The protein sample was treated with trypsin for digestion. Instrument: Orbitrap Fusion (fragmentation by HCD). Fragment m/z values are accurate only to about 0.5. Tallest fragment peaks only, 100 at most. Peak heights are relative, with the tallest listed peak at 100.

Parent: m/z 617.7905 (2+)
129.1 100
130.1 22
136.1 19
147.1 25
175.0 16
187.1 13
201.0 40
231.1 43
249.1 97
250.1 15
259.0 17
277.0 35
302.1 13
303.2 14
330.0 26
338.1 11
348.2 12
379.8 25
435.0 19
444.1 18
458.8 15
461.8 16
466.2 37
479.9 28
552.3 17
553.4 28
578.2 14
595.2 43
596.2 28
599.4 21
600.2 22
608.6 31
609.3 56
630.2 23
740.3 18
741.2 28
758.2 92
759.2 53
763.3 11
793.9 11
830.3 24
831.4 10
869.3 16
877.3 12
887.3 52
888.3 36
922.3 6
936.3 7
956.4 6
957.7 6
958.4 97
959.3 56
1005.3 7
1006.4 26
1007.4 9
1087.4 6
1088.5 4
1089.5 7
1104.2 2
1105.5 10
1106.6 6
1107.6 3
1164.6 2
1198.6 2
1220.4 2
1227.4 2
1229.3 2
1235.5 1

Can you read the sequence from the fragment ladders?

Neutral precursor mass: 1233.566 Da, from m/z 617.7905 at charge 2+.

y fragments, read from the C-terminus, starting with one water and one proton (19.018):
y1 147.1: +128.1 = K/Q
y2 303.2: +156.1 = R
y3 466.2: +163.0 = Y
y4 595.2: +129.0 = E
y5 758.2: +163.0 = Y
y6 887.3: +129.1 = E
y7 958.4: +71.1 = A
y8 1105.5: +147.1 = F
Step from the final y ion to the whole peptide (MH+): 129.1 = E

The b series goes from the N-terminus, and its starting value is a proton (1.007):
b2 277.0: +276.0 = a gap that fits E + F, or E + M(+15.99), or L/I + Y (order open)
b3 348.2: +71.2 = A

Peptide matched to the spectrum: EFAEYEYRK, computed mass 1233.567 Da. Telling K from Q takes more than these masses.

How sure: 0.99
Interpreted peaks: 147.1 y1; 303.2 y2; 466.2 y3; 595.2 y4; 758.2 y5; 379.8 y5++; 887.3 y6; 444.1 y6++; 958.4 y7; 479.9 y7++; 1105.5 y8; 553.4 y8++; 277.0 b2; 348.2 b3; 129.1 y1-H2O; 578.2 y4-NH3; 740.3 y5-H2O; 869.3 y6-H2O; 1087.4 y8-H2O; 259.0 b2-H2O; 330.0 b3-H2O; 249.1 a2; 741.2 a6 or y5-NH3; 608.6 parent-H2O++; 136.1 imm Y; 759.2 y5 isotope; 888.3 y6 isotope; 959.3 y7 isotope; 1088.5 y8-H2O isotope; 1106.6 y8 isotope